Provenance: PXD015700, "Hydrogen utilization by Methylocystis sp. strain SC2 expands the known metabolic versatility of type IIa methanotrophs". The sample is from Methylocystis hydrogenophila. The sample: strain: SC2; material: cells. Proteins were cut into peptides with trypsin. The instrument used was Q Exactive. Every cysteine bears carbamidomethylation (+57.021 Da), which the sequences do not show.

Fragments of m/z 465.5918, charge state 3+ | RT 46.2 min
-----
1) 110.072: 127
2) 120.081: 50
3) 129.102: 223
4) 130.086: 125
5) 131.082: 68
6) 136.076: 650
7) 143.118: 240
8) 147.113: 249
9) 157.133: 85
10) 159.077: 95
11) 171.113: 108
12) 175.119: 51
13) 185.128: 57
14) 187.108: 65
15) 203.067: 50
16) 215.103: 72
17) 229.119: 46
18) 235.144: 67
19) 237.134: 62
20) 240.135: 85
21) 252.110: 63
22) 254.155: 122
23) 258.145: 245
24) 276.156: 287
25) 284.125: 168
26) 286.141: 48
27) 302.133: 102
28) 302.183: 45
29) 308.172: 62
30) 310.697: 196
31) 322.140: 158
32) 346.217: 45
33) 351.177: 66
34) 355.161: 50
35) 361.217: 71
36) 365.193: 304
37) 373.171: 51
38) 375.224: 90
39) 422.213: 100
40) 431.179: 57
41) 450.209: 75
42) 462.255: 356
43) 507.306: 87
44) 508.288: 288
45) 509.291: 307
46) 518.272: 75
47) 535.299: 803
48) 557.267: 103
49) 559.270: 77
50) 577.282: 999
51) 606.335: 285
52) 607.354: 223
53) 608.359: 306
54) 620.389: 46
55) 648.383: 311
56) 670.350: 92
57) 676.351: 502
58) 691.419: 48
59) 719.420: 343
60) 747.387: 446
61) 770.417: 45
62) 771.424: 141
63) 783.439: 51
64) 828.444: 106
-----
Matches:
1) LNHVAIAVDSVEK (confidence 99%)
Molecular formula: C61H103N17O20
Theoretical neutral mass: 1393.7565 Da
Error: -2.1 ppm
Matched intensity: 65%
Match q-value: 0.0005
From protein: Methylmalonyl-CoA epimerase (mce, A0ABX6EIK7)
Protein positions: 5-17
Observed mass: 1393.754 Da
Order taken from the database: L1-H3, V4-A5
Peak identities:
-----
1) 110.072: 127 "Imm-H"
2) 120.081: 50 "n/a"
3) 129.102: 223 "y1-H2O"
4) 130.086: 125 "y1-NH3"
5) 131.082: 68 "n/a"
6) 136.076: 650 "n/a"
7) 143.118: 240 "int(VA-CO)"
8) 147.113: 249 "y1"
9) 157.133: 85 "int(AI-CO)"
10) 159.077: 95 "n/a"
11) 171.113: 108 "int(VA)"
12) 175.119: 51 "n/a"
13) 185.128: 57 "int(AI)"
14) 187.108: 65 "int(SV)"
15) 203.067: 50 "int(DS)"
16) 215.103: 72 "int(VD)"
17) 229.119: 46 "int(VE)"
18) 235.144: 67 "n/a"
19) 237.134: 62 "int(HV)"
20) 240.135: 85 "n/a"
21) 252.110: 63 "int(NH)"
22) 254.155: 122 "n/a"
23) 258.145: 245 "y2-H2O"
24) 276.156: 287 "y2"
25) 284.125: 168 "int(VDS-H2O)"
26) 286.141: 48 "int(AVD)"
27) 302.133: 102 "int(VDS)"
28) 302.183: 45 "n/a"
29) 308.172: 62 "int(HVA)"
30) 310.697: 196 "n/a"
31) 322.140: 158 "n/a"
32) 346.217: 45 "n/a"
33) 351.177: 66 "int(NHV)"
34) 355.161: 50 "n/a"
35) 361.217: 71 "n/a"
36) 365.193: 304 "b3"
37) 373.171: 51 "int(AVDS)"
38) 375.224: 90 "y3"
39) 422.213: 100 "int(NHVA)"
40) 431.179: 57 "int(DSVE)"
41) 450.209: 75 "n/a"
42) 462.255: 356 "y4"
43) 507.306: 87 "a5"
44) 508.288: 288 "n/a"
45) 509.291: 307 "n/a"
46) 518.272: 75 "b5-NH3"
47) 535.299: 803 "b5"
48) 557.267: 103 "n/a"
49) 559.270: 77 "y5-H2O"
50) 577.282: 999 "y5"
51) 606.335: 285 "n/a"
52) 607.354: 223 "n/a"
53) 608.359: 306 "n/a"
54) 620.389: 46 "a6"
55) 648.383: 311 "b6"
56) 670.350: 92 "n/a"
57) 676.351: 502 "y6"
58) 691.419: 48 "n/a"
59) 719.420: 343 "b7"
60) 747.387: 446 "y7"
61) 770.417: 45 "n/a"
62) 771.424: 141 "n/a"
63) 783.439: 51 "n/a"
64) 828.444: 106 "n/a"
-----
Probable second peptide in the scan: TGYVFVSR, 2+, precursor 464.75. Ions: b2 (159.077), y1 (175.119), b3 (322.140), y3 (361.217), y4 (508.288), y5 (607.354), y6 (770.417)